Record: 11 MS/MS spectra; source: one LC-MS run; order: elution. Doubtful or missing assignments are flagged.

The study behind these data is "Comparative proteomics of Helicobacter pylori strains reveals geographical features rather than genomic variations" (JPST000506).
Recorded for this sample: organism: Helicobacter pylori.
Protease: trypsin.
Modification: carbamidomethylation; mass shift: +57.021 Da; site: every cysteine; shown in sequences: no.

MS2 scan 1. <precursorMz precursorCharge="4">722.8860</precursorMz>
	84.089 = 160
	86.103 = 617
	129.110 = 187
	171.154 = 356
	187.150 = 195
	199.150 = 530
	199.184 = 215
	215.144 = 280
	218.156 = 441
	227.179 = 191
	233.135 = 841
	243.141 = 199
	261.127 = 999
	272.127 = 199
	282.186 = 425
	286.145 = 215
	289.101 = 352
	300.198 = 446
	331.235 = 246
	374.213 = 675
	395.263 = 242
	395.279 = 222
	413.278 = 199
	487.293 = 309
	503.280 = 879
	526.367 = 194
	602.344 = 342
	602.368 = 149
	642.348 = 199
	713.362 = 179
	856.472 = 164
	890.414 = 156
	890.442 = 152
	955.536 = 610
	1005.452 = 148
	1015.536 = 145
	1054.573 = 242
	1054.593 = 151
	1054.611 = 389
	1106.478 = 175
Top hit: VVTLIGKDEVPYLILETDCQVGDIAK
Confidence: highly likely, 90%
Chemical formula: C129H214N30O42S
Order not fixed by the main ion series: V1-L4, G6-E9, P11-T17, C19-Q20, G22-D23, I24-K26
Peak labels: 503.28 y5, 955.54 b9, 282.19 b3-H2O, 1054.61 b10, 602.34 y6, 487.29 int. PYLI, 331.24 y3, 395.26 b4-H2O, 413.28 b4, 243.14 y5-H2O++, 526.37 b5, 890.44 y8, 1005.45 y9

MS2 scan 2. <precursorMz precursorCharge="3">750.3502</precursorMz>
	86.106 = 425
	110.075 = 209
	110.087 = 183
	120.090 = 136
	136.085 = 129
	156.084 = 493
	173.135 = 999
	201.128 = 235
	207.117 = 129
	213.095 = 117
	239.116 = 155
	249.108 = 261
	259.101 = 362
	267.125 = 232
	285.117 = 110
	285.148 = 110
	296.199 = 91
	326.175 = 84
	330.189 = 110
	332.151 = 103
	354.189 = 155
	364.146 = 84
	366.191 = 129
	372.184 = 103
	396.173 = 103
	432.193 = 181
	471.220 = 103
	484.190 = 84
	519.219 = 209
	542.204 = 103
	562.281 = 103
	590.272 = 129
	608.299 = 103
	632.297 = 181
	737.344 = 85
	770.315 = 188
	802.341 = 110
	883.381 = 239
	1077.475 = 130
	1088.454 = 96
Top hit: SIEEIVHEM(ox)QEYILSFEH
Confidence: about even, 60%
Other contenders: something else - about even, 40%
Peak labels: 519.22 y4, 432.19 y3, 632.30 y5, 285.12 y2

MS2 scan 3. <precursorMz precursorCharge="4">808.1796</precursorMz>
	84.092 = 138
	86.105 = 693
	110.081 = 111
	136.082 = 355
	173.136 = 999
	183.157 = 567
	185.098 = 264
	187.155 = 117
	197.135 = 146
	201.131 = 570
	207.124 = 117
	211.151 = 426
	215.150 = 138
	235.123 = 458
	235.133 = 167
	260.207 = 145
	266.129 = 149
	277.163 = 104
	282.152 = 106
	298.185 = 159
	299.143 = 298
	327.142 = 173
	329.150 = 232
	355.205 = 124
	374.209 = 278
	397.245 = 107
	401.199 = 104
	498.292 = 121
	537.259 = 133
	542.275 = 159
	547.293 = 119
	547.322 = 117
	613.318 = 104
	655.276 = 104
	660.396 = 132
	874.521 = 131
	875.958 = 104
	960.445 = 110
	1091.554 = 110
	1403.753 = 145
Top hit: SLITTPIYYVNDVPHIGHAYTTLIADTLK
Confidence: about even, 60%
Other contenders: something else - about even, 40%
Peak labels: 1403.75 y13, 660.40 y6, 874.52 y8, 498.29 b5-H2O, 397.25 b4-H2O

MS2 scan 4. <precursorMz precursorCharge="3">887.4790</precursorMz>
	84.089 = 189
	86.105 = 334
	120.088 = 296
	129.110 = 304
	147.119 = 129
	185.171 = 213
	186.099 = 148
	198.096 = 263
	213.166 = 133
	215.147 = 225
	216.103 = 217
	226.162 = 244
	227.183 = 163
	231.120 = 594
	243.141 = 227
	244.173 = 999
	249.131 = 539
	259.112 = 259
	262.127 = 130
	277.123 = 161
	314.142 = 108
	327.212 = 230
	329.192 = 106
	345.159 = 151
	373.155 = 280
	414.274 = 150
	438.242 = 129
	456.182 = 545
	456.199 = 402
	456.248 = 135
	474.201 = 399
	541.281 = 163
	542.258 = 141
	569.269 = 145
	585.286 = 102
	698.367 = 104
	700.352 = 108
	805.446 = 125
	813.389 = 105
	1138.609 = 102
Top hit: EFNTLLVIDPTKEEILEVYGLPK
Confidence: about even, 60%
Other contenders: something else - about even, 40%
Peak labels: 474.20 b4-H2O, 373.16 b3-H2O, 259.11 b2-H2O, 277.12 b2, 414.27 y4, 805.45 y7

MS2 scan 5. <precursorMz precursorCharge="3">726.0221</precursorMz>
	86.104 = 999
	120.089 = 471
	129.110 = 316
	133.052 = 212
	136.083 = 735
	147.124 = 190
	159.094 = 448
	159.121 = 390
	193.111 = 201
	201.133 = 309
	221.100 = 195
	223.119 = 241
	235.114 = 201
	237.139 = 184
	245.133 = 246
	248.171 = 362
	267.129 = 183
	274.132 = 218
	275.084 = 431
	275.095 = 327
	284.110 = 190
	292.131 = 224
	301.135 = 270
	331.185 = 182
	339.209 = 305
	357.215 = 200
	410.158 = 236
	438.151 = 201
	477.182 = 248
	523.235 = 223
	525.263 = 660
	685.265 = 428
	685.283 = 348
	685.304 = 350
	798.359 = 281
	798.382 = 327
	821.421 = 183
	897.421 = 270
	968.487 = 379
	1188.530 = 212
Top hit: SVLGLWNSMGYAVICGGYTK
Confidence: highly likely, 90%
Chemical formula: C98H150N24O28S2
Order not fixed by the main ion series: S1-G4, L5-Y11, A12-V13, G16-K20
Peak labels: 525.26 y5, 159.09 immonium W, 275.08 int. CGG, 968.49 y9, 685.30 y6, 798.38 y7, 339.21 b4-H2O, 292.13 int. GYA, 357.22 b4

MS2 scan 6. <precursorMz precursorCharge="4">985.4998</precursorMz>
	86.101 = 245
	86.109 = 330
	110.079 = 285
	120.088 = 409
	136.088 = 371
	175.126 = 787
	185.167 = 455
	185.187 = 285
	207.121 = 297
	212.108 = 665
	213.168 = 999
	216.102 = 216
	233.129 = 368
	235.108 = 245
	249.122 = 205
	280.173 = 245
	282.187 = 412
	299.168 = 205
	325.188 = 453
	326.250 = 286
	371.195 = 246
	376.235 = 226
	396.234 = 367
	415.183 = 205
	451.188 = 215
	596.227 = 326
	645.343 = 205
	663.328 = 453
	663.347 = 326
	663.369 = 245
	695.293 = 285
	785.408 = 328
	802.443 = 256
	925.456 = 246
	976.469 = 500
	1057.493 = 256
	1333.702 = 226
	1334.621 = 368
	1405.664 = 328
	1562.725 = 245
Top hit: LVIVSFTDYVLPNLALNDGSLDANYFQHRPYLDR
Confidence: about even, 60%
Other contenders: something else - about even, 40%
Peak labels: 976.47 y16++, 185.17 a2, 663.35 y5, 326.25 b3, 1562.73 y12-NH3, 645.34 y5-H2O

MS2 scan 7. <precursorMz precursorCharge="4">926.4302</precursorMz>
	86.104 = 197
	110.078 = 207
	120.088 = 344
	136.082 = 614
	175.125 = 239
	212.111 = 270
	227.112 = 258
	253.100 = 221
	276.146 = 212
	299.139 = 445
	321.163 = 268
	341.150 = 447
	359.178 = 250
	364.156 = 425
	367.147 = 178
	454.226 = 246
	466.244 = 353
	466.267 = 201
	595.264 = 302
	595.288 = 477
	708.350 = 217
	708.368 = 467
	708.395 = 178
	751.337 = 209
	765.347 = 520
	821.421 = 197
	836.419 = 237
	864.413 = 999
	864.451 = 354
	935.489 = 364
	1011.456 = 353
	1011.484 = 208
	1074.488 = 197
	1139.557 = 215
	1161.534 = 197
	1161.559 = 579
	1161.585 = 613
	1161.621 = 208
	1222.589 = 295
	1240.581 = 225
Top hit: IGVHDNEVFQTLYYEAMMTGQNPENLIEQYR
Confidence: highly likely, 90%
Chemical formula: C163H244N42O53S2
Taxon: Helicobacter pylori
Order not fixed by the main ion series: I1-E7, L12-N22, P23-E24, N25-L26, Q29-R31
Peak labels: 864.41 b8, 1161.59 y9, 765.35 b7, 595.29 y4, 708.37 y5, 935.49 y7, 466.24 y3, 1222.59 b11-H2O, 454.23 int. PENL, 836.42 a8, 1240.58 b11, 1139.56 b10, 1011.48 b9

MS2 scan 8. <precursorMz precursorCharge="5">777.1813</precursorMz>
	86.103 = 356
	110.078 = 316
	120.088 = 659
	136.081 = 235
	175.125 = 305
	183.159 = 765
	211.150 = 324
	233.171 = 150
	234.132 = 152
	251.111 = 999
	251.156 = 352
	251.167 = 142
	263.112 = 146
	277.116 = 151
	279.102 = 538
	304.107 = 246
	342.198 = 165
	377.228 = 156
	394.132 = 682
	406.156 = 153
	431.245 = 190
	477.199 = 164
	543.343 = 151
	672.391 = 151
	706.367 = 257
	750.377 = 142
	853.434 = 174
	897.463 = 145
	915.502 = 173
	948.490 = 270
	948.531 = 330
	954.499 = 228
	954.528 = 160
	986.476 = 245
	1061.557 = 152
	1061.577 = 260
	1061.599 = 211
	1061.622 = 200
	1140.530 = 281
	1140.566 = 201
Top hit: LHPIYGSFAVATPIMGDFVQMTNNHWTFSIETTR
Confidence: about even, 60%
Other contenders: something else - about even, 40%
Peak labels: 706.37 y6, 954.50 y8, 1140.57 y9, 853.43 y7, 897.46 b8-H2O

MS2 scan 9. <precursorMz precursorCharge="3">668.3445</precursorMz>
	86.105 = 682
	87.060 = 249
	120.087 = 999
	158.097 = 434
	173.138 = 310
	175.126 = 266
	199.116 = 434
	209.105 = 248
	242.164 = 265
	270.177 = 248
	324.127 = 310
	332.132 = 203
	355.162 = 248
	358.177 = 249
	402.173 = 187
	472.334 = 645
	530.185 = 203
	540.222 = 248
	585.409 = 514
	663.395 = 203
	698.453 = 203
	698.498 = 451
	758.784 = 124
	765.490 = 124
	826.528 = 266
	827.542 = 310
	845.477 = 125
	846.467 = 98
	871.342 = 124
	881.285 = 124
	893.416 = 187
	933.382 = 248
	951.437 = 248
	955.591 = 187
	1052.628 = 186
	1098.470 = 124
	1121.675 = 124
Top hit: EPDFSFNNPEQLLALIR
Confidence: highly likely, 90%
Chemical formula: C91H139N23O28
Order not fixed by the main ion series: E1-N8, E10-Q11, L13-R17
Peak labels: 585.41 y5, 698.50 y6, 933.38 b8-H2O, 955.59 y8, 1052.63 y9

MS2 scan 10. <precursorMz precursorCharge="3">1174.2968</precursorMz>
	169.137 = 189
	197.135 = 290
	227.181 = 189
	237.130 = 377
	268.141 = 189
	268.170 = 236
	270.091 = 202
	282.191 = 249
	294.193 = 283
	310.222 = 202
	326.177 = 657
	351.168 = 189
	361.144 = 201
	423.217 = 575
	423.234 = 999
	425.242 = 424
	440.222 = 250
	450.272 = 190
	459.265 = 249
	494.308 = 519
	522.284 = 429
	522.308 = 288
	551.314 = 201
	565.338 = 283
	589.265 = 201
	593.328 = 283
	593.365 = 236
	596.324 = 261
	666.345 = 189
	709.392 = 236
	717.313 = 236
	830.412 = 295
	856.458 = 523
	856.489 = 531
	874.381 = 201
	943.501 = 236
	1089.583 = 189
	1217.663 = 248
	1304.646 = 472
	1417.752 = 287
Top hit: LLTYNGDLALVGLPPVEVAPALSVFDFIHLGNR
Confidence: about even, 60%
Other contenders: something else - about even, 40%
Peak labels: 1417.75 y12, 596.32 y5, 459.27 y4, 1089.58 y20++

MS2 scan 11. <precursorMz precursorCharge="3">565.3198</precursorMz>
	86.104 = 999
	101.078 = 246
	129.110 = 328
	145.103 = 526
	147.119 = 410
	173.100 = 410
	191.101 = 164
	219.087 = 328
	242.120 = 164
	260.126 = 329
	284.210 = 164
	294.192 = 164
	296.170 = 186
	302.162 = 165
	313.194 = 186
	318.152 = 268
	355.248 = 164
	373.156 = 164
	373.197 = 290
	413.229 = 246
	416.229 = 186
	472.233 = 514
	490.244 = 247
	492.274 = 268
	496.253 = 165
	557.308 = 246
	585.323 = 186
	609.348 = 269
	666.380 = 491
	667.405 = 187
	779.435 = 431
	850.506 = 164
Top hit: TASMVLQLALGIMAFK
Confidence: highly likely, 90%
Chemical formula: C77H132N18O20S2
Taxon: Helicobacter pylori
Order not fixed by the main ion series: T1-S3, M4-A9, L10-G11, M13-K16
Peak labels: 779.44 y7, 260.13 b3, 609.35 y5, 496.25 y4, 373.16 b4-H2O